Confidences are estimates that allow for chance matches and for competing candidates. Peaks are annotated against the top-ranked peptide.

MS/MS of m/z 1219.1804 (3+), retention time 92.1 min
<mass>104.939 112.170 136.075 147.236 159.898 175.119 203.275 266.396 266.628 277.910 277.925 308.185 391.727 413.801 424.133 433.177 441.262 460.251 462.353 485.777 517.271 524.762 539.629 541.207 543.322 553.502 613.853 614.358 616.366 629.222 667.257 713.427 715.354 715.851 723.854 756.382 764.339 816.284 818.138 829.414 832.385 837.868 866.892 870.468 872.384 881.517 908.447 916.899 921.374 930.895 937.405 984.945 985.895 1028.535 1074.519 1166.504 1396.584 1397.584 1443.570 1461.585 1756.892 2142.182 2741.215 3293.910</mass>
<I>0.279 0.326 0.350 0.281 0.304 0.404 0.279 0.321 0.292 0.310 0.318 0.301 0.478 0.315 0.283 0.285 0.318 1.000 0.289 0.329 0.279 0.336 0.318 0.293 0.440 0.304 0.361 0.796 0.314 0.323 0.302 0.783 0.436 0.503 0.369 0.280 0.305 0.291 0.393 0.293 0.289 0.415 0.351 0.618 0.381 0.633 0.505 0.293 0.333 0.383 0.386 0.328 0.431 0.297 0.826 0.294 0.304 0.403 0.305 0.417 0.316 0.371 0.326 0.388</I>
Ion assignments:
ion	m/z
imm. Y	136.08
y(1)	175.12
b(5)-98(2+)	391.73
internal-TM[Oxidation]PS	433.18
b(6)-98(2+)	441.26
y(4)	460.25
b(7)-18(2+)	524.76
b(2)	543.32
b(3)	614.36
b(4)	713.43
b(6)-98	881.52
y(8)-64	908.45
y(12)-64	1396.58
y(12)-64 13C	1397.58
y(12)-17	1443.57
Proposed peptides: {"[TMTpro]-THAVS[Phospho]VSETDDY[Phospho]AEIIDEEDTYTM[Oxidation]PSTR": "30%", "[TMTpro]-THAVS[Phospho]VS[Phospho]ETDDYAEIIDEEDTYTM[Oxidation]PSTR": "25%", "[TMTpro]-THAVSVSETDDY[Phospho]AEIIDEEDTY[Phospho]TM[Oxidation]PSTR": "20%", "[TMTpro]-THAVS[Phospho]VSETDDYAEIIDEEDTY[Phospho]TM[Oxidation]PSTR": "10%"}
The doubt is over which residue is modified.

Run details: Taxonomy: Homo sapiens. Sample conditions: strain: SU.86.86; material: pancreatic cancer cells. Proteolysis: trypsin. MS/MS on Orbitrap Exploris 480, fragmentation by HCD.